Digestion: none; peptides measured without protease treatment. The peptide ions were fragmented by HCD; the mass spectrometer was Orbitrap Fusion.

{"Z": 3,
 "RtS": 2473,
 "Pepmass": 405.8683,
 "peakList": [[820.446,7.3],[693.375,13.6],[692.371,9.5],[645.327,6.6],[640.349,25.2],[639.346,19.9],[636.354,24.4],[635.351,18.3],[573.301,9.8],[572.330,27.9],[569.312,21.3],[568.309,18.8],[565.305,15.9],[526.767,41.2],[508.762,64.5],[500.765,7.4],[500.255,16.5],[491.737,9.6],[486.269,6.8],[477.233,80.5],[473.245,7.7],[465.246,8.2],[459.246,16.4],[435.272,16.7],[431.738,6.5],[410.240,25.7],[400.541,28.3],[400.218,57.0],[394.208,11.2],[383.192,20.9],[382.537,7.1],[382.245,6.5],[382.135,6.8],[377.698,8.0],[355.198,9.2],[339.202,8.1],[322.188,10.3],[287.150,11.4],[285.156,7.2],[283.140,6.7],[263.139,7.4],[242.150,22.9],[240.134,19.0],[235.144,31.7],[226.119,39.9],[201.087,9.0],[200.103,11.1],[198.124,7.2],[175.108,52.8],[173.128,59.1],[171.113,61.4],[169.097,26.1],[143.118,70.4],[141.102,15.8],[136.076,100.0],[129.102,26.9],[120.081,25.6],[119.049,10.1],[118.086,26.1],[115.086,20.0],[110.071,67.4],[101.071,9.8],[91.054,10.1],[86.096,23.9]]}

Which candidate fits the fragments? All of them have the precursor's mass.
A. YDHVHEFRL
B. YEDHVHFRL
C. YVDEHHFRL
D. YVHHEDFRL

C, which is YVDEHHFRL.

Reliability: 99%
Interpreted peaks: y3+ (435.272); y4+ (572.330); y5++ (355.198); y7++ (477.233); y8++ (526.767); b2+ (263.139); a2+ (235.144); int(DEH) (382.135); immonium L/I (86.096); immonium H (110.071); immonium F (120.081); immonium Y (136.076)